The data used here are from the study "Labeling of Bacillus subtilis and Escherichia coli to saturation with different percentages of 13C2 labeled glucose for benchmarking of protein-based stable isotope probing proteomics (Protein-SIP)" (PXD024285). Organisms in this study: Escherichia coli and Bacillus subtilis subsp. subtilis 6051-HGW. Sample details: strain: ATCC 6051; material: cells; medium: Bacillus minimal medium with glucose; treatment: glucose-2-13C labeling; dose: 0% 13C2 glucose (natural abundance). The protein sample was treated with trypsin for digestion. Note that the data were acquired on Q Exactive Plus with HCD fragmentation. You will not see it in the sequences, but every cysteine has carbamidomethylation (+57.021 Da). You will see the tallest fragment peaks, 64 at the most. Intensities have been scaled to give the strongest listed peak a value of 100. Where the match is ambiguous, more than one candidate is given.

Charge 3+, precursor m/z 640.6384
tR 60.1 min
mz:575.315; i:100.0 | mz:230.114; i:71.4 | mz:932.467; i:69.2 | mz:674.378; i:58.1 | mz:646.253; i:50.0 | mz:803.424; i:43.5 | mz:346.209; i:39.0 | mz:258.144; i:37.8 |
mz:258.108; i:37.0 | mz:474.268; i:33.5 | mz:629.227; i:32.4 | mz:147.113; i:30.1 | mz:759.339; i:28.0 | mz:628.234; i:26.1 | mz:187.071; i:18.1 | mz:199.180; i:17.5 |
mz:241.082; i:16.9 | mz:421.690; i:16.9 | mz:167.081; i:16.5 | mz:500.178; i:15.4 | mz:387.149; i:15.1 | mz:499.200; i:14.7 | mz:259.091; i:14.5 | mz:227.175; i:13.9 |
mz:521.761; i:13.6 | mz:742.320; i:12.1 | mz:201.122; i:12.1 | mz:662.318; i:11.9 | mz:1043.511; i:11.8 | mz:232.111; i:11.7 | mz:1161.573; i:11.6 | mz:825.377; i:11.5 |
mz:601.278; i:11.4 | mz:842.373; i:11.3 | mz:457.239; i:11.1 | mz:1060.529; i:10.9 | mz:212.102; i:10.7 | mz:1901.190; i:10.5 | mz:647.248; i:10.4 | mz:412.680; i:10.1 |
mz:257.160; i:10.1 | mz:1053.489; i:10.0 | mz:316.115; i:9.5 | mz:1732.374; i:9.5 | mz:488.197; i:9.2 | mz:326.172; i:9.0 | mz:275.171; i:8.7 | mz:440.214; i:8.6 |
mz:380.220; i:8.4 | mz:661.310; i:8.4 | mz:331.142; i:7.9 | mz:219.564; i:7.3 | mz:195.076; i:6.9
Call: QMAGEEITQEEVTQAQK
Confidence: confident
PTMs: none
Formula: C78H130N22O32S
Bonds covered: 12 of 16
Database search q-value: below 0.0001
Protein's organism: Bacillus subtilis
Measured neutral mass: 1918.893 Da
Peak assignments:
mz:575.315; i:100.0; annotation:y5 | mz:230.114; i:71.4; annotation:int. TQ | mz:932.467; i:69.2; annotation:y8 | mz:674.378; i:58.1; annotation:y6 | mz:646.253; i:50.0; annotation:b6 | mz:803.424; i:43.5; annotation:y7 | mz:346.209; i:39.0; annotation:y3 | mz:258.144; i:37.8; annotation:y2-NH3 |
mz:258.108; i:37.0; annotation:int. QE | mz:474.268; i:33.5; annotation:y4 | mz:629.227; i:32.4; annotation:b6-NH3 | mz:147.113; i:30.1; annotation:y1 | mz:759.339; i:28.0; annotation:b7 | mz:628.234; i:26.1; annotation:b6-H2O | mz:187.071; i:18.1; annotation:int. GE | mz:199.180; i:17.5; annotation:? |
mz:241.082; i:16.9; annotation:int. EE-H2O | mz:421.690; i:16.9; annotation:? | mz:167.081; i:16.5; annotation:? | mz:500.178; i:15.4; annotation:b5-NH3 | mz:387.149; i:15.1; annotation:int. QEE | mz:499.200; i:14.7; annotation:b5-H2O | mz:259.091; i:14.5; annotation:int. EE | mz:227.175; i:13.9; annotation:? |
mz:521.761; i:13.6; annotation:y9-H2O^2 | mz:742.320; i:12.1; annotation:? | mz:201.122; i:12.1; annotation:int. VT | mz:662.318; i:11.9; annotation:? | mz:1043.511; i:11.8; annotation:y9-NH3 | mz:232.111; i:11.7; annotation:a2 | mz:1161.573; i:11.6; annotation:y10 | mz:825.377; i:11.5; annotation:? |
mz:601.278; i:11.4; annotation:? | mz:842.373; i:11.3; annotation:b8-H2O | mz:457.239; i:11.1; annotation:y4-NH3 | mz:1060.529; i:10.9; annotation:y9 | mz:212.102; i:10.7; annotation:int. TQ-H2O | mz:1901.190; i:10.5; annotation:? | mz:647.248; i:10.4; annotation:? | mz:412.680; i:10.1; annotation:? |
mz:257.160; i:10.1; annotation:y2-H2O | mz:1053.489; i:10.0; annotation:? | mz:316.115; i:9.5; annotation:int. GEE | mz:1732.374; i:9.5; annotation:? | mz:488.197; i:9.2; annotation:int. TQEE | mz:326.172; i:9.0; annotation:? | mz:275.171; i:8.7; annotation:y2 | mz:440.214; i:8.6; annotation:? |
mz:380.220; i:8.4; annotation:? | mz:661.310; i:8.4; annotation:? | mz:331.142; i:7.9; annotation:b3 | mz:219.564; i:7.3; annotation:? | mz:195.076; i:6.9; annotation:?